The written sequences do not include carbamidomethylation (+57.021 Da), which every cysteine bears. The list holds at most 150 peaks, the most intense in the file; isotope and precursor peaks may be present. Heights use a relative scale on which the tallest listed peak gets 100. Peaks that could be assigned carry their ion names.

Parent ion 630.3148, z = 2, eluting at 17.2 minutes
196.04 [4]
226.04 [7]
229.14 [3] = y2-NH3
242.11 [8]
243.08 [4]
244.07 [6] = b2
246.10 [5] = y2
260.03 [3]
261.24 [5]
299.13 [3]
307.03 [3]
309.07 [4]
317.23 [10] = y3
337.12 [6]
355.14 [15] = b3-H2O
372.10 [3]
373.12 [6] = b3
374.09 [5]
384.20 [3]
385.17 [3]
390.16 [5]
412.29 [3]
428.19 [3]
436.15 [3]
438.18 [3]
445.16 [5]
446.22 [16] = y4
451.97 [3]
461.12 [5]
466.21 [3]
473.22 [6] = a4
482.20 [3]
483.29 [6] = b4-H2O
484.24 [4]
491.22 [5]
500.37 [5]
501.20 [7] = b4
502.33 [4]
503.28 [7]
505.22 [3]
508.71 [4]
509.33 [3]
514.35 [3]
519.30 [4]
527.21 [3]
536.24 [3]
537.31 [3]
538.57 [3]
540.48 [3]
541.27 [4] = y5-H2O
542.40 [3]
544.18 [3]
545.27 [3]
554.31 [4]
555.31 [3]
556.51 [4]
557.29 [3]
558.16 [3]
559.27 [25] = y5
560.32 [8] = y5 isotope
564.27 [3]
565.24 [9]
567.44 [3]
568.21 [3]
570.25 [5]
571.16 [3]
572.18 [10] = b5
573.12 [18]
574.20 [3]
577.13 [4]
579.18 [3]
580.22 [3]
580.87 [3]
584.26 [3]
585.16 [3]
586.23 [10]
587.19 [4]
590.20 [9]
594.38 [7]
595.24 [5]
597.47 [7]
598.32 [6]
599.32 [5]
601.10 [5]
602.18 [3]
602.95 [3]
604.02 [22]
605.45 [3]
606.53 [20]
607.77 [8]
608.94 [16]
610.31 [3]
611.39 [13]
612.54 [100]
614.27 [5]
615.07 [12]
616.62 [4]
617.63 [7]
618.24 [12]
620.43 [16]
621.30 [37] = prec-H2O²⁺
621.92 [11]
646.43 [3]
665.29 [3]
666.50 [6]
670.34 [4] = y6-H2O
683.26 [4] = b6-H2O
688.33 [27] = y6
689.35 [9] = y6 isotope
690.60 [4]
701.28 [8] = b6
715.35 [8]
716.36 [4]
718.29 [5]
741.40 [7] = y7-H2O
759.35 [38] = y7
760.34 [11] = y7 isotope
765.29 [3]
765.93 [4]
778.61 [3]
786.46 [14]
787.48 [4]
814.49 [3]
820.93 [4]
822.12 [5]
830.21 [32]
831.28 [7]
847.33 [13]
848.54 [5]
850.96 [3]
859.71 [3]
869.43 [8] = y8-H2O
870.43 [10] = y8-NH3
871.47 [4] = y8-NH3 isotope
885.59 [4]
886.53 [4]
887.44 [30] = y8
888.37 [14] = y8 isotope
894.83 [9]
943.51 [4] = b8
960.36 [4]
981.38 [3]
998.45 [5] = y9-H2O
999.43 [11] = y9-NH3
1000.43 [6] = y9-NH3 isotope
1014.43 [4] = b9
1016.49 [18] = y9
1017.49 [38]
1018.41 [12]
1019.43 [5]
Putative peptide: [+27.9949]-SKEQAELEAAR
How sure: 70%
Alternative assignments: S[+27.9949]KEQAELEAAR 10%; SK[+27.9949]EQAELEAAR 5%
Protein: Plectin (PLEC, Q15149); Position in protein: 2098-2108; Species: Homo sapiens; Neutral mass: 1258.615 Da

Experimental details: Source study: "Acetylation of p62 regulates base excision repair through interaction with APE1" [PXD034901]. This sample is of Homo sapiens origin. Experimental condition: material: cells; genotype: Flag-p62 K264Q (acetylation-mimic) expression; treatment: pull-down bait Flag-p62-K264Q; extract: Flag-M2 affinity purification. Protease: trypsin. Fragmentation was carried out by CID, with LTQ Orbitrap Elite as the instrument. MS2 resolution: low (0.5 m/z tolerance).